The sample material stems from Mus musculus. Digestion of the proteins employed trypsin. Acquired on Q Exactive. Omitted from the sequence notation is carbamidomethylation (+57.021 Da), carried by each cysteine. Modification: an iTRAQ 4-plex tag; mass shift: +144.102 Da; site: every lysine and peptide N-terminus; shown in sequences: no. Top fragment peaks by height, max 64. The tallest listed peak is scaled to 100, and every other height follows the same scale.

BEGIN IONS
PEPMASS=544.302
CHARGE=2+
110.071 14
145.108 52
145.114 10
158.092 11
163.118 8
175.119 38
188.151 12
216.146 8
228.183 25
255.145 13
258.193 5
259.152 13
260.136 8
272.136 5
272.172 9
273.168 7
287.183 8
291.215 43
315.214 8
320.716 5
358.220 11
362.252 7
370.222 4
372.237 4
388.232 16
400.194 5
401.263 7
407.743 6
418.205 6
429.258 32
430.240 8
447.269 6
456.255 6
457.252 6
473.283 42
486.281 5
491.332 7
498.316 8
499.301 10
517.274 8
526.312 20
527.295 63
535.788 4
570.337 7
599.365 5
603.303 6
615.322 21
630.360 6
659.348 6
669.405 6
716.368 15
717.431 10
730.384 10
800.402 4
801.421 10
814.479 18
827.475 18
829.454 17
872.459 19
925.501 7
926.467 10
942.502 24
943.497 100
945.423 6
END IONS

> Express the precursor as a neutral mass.
First m/z − 1.00728, then × 2: 1086.589 Da.

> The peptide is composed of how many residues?
A total of 10 residues.

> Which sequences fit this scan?
AAAAADLANR (secure, 99%)

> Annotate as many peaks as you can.
145.11,cleaved tag
158.09,y1-NH3+
175.12,y1+
188.15,a1+
216.15,b1+
272.14,y2-NH3+
287.18,b2+
358.22,b3+
401.26,a4+
429.26,b4+
456.26,y4-NH3+
473.28,y4+
535.79,prec-NH3++
615.32,b6+
659.35,y6+
730.38,y7+
801.42,y8+
872.46,y9+

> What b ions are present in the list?
b1, b2, b3, b4 and b6.